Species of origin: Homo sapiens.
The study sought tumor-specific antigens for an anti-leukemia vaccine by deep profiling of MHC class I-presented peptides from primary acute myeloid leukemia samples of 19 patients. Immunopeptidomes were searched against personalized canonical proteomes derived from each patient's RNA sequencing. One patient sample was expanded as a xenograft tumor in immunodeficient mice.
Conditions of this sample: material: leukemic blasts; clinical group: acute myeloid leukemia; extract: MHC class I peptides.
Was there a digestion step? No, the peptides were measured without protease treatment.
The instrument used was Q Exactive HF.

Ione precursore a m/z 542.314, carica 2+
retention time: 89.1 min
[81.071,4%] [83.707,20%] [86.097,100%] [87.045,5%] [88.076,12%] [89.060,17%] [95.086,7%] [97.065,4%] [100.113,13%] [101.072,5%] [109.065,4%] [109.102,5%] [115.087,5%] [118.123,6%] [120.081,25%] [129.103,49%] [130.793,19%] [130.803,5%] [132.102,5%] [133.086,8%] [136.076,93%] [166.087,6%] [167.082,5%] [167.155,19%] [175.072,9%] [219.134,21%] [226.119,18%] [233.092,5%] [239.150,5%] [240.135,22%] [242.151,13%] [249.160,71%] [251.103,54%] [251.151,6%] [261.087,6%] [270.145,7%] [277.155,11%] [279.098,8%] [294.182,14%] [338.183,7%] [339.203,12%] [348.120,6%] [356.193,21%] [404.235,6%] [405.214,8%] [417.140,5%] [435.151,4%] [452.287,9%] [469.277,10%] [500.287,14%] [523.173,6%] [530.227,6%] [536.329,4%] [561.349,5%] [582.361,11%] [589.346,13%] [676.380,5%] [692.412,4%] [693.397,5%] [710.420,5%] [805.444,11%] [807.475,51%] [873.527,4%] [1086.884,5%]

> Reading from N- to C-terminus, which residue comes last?
L/I = leucine or isoleucine.

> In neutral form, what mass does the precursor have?
Mass (neutral) 1082.613 Da, computed as (m/z − 1.00728) × 2.

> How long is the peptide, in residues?
9 residues in total.

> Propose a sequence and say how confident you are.
YLPQISHLL
Chance of being right: 99%

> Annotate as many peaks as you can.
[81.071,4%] [?] [83.707,20%] [?] [86.097,100%] [imm. L/I] [87.045,5%] [?] [88.076,12%] [?] [89.060,17%] [?] [95.086,7%] [?] [97.065,4%] [?] [100.113,13%] [?] [101.072,5%] [imm. Q] [109.065,4%] [?] [109.102,5%] [?] [115.087,5%] [?] [118.123,6%] [?] [120.081,25%] [?] [129.103,49%] [?] [130.793,19%] [?] [130.803,5%] [?] [132.102,5%] [y1] [133.086,8%] [?] [136.076,93%] [imm. Y] [166.087,6%] [?] [167.082,5%] [?] [167.155,19%] [?] [175.072,9%] [?] [219.134,21%] [?] [226.119,18%] [int(PQ)] [233.092,5%] [?] [239.150,5%] [?] [240.135,22%] [?] [242.151,13%] [int(QI)] [249.160,71%] [a2] [251.103,54%] [?] [251.151,6%] [int(HL)] [261.087,6%] [?] [270.145,7%] [?] [277.155,11%] [b2] [279.098,8%] [?] [294.182,14%] [?] [338.183,7%] [int(ISH)] [339.203,12%] [int(LPQ)] [348.120,6%] [?] [356.193,21%] [b3-H2O] [404.235,6%] [?] [405.214,8%] [?] [417.140,5%] [?] [435.151,4%] [?] [452.287,9%] [int(LPQI)] [469.277,10%] [y4] [500.287,14%] [?] [523.173,6%] [?] [530.227,6%] [?] [536.329,4%] [?] [561.349,5%] [?] [582.361,11%] [y5] [589.346,13%] [?] [676.380,5%] [int(PQISHL)] [692.412,4%] [y6-H2O] [693.397,5%] [y6-NH3] [710.420,5%] [y6] [805.444,11%] [?] [807.475,51%] [y7] [873.527,4%] [?] [1086.884,5%] [?]

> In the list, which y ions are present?
y1, y4, y5, y6 and y7.

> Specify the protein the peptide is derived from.
AarF domain-containing protein kinase 1 (ADCK1, Q86TW2), residues 420 to 428.

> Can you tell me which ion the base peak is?
The ion at m/z 86.097 is imm. L/I, corresponding to the immonium ion of leucine or isoleucine.